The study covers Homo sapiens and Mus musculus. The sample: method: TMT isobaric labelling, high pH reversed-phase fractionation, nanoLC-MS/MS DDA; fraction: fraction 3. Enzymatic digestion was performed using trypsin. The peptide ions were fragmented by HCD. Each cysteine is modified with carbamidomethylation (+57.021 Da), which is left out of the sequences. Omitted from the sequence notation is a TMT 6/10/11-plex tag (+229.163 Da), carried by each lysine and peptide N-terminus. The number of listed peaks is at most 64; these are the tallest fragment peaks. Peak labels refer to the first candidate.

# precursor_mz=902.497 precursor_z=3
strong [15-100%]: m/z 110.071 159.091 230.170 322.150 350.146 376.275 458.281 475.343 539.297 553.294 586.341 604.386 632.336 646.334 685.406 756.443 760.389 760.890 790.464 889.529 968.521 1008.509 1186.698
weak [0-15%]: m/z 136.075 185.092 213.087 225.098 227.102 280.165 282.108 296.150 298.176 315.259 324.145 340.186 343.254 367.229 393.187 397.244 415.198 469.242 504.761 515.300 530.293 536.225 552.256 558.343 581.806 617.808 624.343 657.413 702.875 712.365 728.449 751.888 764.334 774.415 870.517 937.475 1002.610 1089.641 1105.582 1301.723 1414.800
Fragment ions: H immonium = 110.071; W immonium = 159.091; int. PS = 185.092; int. PD = 213.087; cleaved tag = 230.170; int. PSI-H2O = 280.165; int. HW-CO = 296.150; int. PSI = 298.176; a1+ = 315.259; int. HW = 324.145; b1+ = 343.254; int. PDH = 350.146; y1+ = 376.275; int. PSIV = 397.244; int. WLD = 415.198; b2+ = 458.281; y2+ = 475.343; b3+ = 515.300; int. PDHW = 536.225; int. DHWL = 552.256; b9++ = 553.294; a4+ = 558.343; b4+ = 586.341; y3+ = 604.386; b10++ = 646.334; a5+ = 657.413; b5+ = 685.406; b11++ = 702.875; int. PSIVWE = 712.365; a6+ = 728.449; b6+ = 756.443; b12++ = 760.389; b12++ isotope = 760.890; int. PDHWLD = 764.334; y4+ = 790.464; y5+ = 889.529; b8+ = 968.521; y6+ = 1002.610; y7+ = 1089.641; b9+ = 1105.582; y8+ = 1186.698; y9+ = 1301.723; y10+ = 1414.800
Candidate: IDGAVAPDHWLDPSIVWEVK
Estimated probability: 99%
Formula: C121[13C]8H195N27[15N]2O34
Share of listed intensity explained: 82%
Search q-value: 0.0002
Precursor neutral mass: 2704.469 Da
Stretches of unproven order: P7-D8